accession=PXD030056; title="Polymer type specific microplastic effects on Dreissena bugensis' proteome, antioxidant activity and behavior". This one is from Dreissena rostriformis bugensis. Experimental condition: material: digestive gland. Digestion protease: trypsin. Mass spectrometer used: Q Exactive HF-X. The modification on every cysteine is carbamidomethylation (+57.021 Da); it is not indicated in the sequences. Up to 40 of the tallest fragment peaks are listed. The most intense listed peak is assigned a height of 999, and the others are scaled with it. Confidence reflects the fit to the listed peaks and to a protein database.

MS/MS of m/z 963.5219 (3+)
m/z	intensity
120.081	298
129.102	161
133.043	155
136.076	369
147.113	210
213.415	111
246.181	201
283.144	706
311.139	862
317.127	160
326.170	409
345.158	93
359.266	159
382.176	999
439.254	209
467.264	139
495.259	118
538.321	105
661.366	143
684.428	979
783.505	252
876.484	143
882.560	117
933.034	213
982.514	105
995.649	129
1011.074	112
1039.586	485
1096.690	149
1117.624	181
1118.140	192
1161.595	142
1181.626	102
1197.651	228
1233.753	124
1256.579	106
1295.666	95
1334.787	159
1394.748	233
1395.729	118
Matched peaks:
ion	m/z
y1+	147.113
y2+	246.181
y3+	359.266
y6+	684.428
y7+	783.505
y8+	882.560
y9+	995.649
y10+	1096.690
y11+	1233.753
y12+	1334.787
y16++	876.484
y17++	933.034
y19++	1011.074
y20++	1039.586
y22++	1117.624
y23++	1197.651
b2+	311.139
b3+	382.176
b4+	495.259
y1-H2O+	129.102
a2+	283.144
a4+	467.264
int(CGV)	317.127
int(PLD)	326.170
int(ALC)	345.158
int(PLDL)	439.254
int(PLDLV)	538.321
immonium F	120.081
immonium C(cam)	133.043
immonium Y	136.076
Candidate: YFALCGVGGVLSCGLTHTLVVPLDLVK
Confidence: 99%
Runners-up: none
Modifications: only the fixed ones | Elemental formula: C132H214N32O36S2 | Precursor error: +3.4 ppm | Intensity explained: 86% | Cleavages seen: 18 of 26 | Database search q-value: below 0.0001 | From protein: Phosphate carrier protein, mitochondrial (DPMN_000466, A0A9D4MIA6) | Location: 40-66 | Observed mass: 2887.544 Da